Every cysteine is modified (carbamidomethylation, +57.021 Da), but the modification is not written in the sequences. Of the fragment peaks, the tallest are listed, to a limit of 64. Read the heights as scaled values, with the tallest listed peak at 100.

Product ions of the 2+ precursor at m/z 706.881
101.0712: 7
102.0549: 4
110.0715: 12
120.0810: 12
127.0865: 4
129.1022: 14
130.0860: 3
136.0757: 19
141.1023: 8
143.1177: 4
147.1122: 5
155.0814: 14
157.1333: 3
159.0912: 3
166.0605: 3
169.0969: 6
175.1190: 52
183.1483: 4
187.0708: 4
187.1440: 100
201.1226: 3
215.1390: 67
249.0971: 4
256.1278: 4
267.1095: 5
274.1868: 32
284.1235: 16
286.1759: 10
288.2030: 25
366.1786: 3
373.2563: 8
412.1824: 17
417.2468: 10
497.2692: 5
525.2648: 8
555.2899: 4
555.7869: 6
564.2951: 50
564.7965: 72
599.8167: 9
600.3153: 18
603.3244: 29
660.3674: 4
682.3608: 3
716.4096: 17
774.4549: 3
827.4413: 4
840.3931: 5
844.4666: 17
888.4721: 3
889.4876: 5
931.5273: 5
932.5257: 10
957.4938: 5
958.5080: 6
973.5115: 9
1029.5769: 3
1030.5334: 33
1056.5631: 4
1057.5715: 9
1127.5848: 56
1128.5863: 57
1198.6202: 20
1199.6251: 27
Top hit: TIAPGEQIWEIR, 99%
Share of listed intensity explained: 70%
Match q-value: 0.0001
Source protein: Polypeptide N-acetylgalactosaminyltransferase 3 (Galnt3, P70419)
Organism: Mus musculus
Precursor neutral mass: 1411.747 Da
What each peak is:
imm. Q 101.0712
imm. E 102.0549
internal PG-CO 127.0865
internal AP-CO 141.1023
internal PG 155.0814
imm. W 159.0912
internal AP 169.0969
y1 175.1190
internal GE 187.0708
a2 187.1440
b2 215.1390
internal PGE 284.1235
b3 286.1759
y2 288.2030
internal PGEQ 412.1824
y3 417.2468
internal PGEQI 525.2648
y9-H2O 2+ 555.2899
y9-NH3 2+ 555.7869
y9 2+ 564.2951
y10 2+ 599.8167
y4 603.3244
y5 716.4096
y6-NH3 827.4413
y6 844.4666
y7 973.5115
y8 1030.5334
y9 1127.5848
y9 M+1 1128.5863
y10 1198.6202
y10 M+1 1199.6251

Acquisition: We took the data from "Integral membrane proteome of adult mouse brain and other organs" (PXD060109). Sample origin: Mus musculus. Conditions of this sample: genotype: wild type; material: kidney; extract: integral membrane fraction (carbonate-extracted); time: adult. The protease here was trypsin.